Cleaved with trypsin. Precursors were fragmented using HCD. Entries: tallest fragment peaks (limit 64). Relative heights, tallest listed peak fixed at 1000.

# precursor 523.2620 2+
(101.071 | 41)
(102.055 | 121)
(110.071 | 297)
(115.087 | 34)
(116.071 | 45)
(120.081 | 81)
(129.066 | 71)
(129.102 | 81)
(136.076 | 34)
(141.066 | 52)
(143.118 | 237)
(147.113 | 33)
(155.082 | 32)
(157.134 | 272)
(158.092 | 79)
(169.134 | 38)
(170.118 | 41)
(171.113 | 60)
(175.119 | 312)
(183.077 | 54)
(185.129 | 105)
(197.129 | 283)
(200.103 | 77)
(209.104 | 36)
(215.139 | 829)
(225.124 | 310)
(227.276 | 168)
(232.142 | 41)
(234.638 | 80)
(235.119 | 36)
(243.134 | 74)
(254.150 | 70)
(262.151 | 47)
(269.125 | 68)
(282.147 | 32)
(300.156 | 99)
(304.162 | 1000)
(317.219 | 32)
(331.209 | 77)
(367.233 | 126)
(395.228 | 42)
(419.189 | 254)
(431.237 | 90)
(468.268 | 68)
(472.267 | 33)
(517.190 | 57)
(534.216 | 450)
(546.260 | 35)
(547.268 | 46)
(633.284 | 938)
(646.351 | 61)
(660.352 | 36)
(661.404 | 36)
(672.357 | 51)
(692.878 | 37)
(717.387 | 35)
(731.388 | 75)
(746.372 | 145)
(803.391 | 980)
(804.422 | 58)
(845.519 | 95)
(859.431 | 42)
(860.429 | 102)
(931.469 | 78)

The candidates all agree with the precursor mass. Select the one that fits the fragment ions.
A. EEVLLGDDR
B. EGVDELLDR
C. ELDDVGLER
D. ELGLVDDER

Final answer: D, ELGLVDDER.

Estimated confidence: firm
Peak identities: 102.055: a1 | 143.118: internal-LG-CO | 158.092: y1-NH3 | 171.113: internal-LG | 175.119: y1 | 215.139: a2 | 225.124: b2-H2O | 243.134: b2 | 282.147: b3-H2O | 300.156: b3 | 304.162: y2 | 395.228: b4-H2O | 419.189: y3 | 517.190: y4-NH3 | 534.216: y4 | 633.284: y5 | 746.372: y6 | 803.391: y7